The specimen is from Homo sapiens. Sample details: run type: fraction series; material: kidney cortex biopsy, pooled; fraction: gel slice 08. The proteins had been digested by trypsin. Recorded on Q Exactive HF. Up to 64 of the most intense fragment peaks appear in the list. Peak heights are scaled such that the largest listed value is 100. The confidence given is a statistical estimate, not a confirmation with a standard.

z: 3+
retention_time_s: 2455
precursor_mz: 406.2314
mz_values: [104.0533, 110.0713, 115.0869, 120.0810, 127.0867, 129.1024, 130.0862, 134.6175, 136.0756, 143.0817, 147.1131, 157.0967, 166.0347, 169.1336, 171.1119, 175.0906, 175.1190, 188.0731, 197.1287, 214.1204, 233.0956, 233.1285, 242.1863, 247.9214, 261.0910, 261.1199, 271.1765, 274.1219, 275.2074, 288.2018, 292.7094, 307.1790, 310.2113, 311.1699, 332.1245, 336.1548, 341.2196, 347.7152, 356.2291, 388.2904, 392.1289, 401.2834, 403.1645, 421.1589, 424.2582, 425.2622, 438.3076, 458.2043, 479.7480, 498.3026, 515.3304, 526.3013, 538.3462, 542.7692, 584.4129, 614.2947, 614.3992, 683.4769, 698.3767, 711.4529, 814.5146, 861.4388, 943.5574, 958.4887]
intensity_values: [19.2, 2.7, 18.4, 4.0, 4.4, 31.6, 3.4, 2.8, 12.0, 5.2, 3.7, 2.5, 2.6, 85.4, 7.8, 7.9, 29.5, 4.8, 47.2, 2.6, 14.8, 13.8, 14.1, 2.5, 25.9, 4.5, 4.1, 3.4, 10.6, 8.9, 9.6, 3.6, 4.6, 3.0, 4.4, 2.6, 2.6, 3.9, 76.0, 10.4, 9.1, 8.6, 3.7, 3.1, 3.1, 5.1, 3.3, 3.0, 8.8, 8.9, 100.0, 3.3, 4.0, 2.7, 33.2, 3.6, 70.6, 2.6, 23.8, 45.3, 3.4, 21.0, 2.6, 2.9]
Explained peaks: y1 +K (147.1131); y2 +K (275.2074); y3 +L (388.2904); y5 +PV (584.4129); y5++ (292.7094); y6 +V (683.4769); y7 +M (814.5146); y8 +E (943.5574); b2 +AA (143.0817); b3 +M (274.1219); b4 +E (403.1645); y1-H2O (129.1024); y1-NH3 (130.0862); a2 (115.0869); M immonium (104.0533)
Top hit: AAMEMVPVLKK, 90%
Elemental formula: C54H97N13O14S2
Calculated monoisotopic mass: 1215.6719 Da
Error: +0.4 ppm
Share of listed intensity explained: 18%
Backbone bonds with an ion: 8 of 10
Source protein: Dimethylglycine dehydrogenase, mitochondrial (DMGDH, Q9UI17)
Position in protein: 351-361
Precursor neutral mass: 1215.672 Da
Stretches of unproven order: P7-V8